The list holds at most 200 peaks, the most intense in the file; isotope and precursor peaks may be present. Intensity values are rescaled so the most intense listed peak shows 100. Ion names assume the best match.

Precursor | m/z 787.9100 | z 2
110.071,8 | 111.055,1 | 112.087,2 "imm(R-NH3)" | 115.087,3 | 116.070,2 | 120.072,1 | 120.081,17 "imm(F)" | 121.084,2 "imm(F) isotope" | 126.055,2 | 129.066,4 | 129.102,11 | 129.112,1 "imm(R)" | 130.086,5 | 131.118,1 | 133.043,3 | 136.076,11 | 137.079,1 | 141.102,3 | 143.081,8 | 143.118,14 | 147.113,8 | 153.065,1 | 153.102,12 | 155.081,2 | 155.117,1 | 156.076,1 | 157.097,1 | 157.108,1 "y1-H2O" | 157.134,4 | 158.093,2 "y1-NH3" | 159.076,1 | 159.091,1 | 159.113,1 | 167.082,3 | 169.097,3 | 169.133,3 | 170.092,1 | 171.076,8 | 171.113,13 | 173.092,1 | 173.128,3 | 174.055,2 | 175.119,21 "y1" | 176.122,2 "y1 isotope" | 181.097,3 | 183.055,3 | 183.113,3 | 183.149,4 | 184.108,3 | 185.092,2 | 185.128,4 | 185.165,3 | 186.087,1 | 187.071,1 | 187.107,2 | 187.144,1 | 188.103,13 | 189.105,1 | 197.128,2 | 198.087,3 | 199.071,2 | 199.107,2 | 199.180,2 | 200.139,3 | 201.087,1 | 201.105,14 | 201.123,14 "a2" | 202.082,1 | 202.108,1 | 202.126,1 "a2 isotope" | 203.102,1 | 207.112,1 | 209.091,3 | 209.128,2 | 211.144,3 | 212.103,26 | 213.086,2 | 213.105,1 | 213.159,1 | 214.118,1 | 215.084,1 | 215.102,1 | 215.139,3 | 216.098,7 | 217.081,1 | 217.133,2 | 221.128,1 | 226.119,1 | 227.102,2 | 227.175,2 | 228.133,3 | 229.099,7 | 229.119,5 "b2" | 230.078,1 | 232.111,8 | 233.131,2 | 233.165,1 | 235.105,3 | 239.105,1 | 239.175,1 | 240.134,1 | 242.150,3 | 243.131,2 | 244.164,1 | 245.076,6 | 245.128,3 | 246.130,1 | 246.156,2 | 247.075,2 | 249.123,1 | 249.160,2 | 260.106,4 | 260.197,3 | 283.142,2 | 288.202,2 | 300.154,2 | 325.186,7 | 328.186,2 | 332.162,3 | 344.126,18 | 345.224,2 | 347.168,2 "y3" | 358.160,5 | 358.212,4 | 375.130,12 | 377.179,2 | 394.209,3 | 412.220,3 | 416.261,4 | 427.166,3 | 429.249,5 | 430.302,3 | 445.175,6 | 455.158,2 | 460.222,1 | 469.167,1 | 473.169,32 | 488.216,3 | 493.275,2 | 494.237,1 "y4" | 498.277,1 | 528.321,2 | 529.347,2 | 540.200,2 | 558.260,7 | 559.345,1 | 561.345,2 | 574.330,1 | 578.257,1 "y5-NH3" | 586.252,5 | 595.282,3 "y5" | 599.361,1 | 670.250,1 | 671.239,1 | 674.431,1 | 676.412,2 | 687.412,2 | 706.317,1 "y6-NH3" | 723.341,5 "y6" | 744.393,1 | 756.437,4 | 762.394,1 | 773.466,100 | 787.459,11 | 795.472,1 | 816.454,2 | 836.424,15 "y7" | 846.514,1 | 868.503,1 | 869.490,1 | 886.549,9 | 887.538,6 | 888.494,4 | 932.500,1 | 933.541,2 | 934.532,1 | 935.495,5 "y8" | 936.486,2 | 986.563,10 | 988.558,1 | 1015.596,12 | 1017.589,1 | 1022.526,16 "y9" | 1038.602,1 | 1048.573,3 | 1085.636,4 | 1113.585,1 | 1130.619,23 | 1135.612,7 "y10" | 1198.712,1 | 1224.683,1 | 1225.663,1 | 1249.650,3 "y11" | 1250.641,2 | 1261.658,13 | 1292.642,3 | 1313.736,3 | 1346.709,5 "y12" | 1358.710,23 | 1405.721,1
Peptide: DIPNLSVLQTFGDR
Confidence: 0.99
Other contenders: none close
Theoretical neutral mass: 1573.8100 Da | Explained intensity: 15% | Bonds covered: 11 of 13 | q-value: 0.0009 | Precursor neutral mass: 1573.805 Da | Order not fixed by the main ion series: D1-I2, G12-D13
Another precursor seems to contribute: NTPMDEIPFLAVAR (2+, m/z 787.41): b2 216.10, y2 246.16, y3 345.22, y4 416.26, y5 529.35, y6 676.41, y7 773.47, y8 886.55, y9 1015.60, y10 1130.62, y11 1261.66, y12 1358.71

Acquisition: The study covers Spodoptera frugiperda and Trichoplusia ni. Enzyme used for proteolysis: trypsin. Where isotope peaks gave a fragment's charge, it was converted to its singly charged m/z.